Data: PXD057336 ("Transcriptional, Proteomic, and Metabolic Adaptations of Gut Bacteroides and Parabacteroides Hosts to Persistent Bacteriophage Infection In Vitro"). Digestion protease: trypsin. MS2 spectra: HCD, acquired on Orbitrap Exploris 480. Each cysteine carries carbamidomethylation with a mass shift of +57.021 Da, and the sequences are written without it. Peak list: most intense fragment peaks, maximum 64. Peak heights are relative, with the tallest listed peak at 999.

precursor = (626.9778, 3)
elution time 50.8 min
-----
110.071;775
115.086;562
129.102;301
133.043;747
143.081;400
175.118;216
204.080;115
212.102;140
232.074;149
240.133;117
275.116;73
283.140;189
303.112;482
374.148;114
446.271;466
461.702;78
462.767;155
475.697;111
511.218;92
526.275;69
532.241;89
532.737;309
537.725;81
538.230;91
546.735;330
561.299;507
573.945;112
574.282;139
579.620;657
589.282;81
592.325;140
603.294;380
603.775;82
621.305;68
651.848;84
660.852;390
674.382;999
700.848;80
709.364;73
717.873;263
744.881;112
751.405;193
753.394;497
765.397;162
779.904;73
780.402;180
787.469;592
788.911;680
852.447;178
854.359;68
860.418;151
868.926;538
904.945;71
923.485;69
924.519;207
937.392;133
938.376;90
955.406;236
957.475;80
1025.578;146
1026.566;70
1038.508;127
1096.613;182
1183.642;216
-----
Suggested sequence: AACAANHSATHLLDSALR, very strong
Mods: only the fixed ones
Formula: C77H127N27O26S
Theoretical neutral mass: 1877.9166 Da
Precursor mass error: -2.7 ppm
Bond coverage: 14 of 17
Measured neutral mass: 1877.912 Da
Fragment matches: y(1)+ 175.118; y(4)+ 446.271; y(5)+ 561.299; y(6)+ 674.382; y(7)+ 787.469; y(8)+ 924.519; y(8)++ 462.767; y(9)+ 1025.578; y(10)+ 1096.613; y(11)+ 1183.642; y(11)++ 592.325; y(12)++ 660.852; y(13)++ 717.873; y(14)++ 753.394; y(15)++ 788.911; y(15)+++ 526.275; y(16)++ 868.926; y(16)+++ 579.620; b(2)+ 143.081; b(3)+ 303.112; b(4)+ 374.148; b(9)+ 854.359; b(10)+ 955.406; b(11)++ 546.735; y(12)-H2O++ 651.848; y(13)-NH3++ 709.364; y(14)-NH3++ 744.881; y(15)-H2O++ 779.904; y(15)-NH3++ 780.402; y(16)-NH3++ 860.418; b(10)-H2O+ 937.392; b(10)-NH3+ 938.376; b(11)-H2O++ 537.725; a(2)+ 115.086; a(3)+ 275.116; prec-NH3+++ 621.305; AC-CO internal 204.080; AC internal 232.074; imm H 110.071; imm C(cam) 133.043; b(11)-H2O++ isotope 538.230